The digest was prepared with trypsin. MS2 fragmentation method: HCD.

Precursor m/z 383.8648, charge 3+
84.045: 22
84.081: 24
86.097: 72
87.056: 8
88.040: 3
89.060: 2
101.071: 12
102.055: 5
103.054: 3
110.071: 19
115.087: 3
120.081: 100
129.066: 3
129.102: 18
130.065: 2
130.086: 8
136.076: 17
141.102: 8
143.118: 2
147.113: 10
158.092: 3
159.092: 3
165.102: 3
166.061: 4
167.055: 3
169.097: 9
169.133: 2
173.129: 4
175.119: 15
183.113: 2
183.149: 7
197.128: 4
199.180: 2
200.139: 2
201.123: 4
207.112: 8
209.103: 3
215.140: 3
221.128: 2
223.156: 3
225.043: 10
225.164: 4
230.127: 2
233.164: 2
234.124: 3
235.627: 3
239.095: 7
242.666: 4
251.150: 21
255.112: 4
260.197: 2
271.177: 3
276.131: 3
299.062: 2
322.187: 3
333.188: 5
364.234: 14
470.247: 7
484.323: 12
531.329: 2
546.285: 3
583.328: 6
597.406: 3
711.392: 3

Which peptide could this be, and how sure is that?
{"FGSFQIHASR": "99%"}

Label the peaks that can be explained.
| m/z | ion |
|---|---|
| 120.081 | immonium F |
| 86.097 | immonium L/I |
| 84.045 | immonium Q-NH3 |
| 251.150 | int IH |
| 110.071 | immonium H |
| 175.119 | y1 |
| 101.071 | immonium Q |
| 470.247 | y4 |
| 583.328 | y5 |
| 333.188 | y3 |
| 711.392 | y6 |
| 223.156 | int IH-CO |
| 322.187 | int IHA |
| 158.092 | y1-NH3 |
| 235.627 | y4 2+ |
| 209.103 | int HA |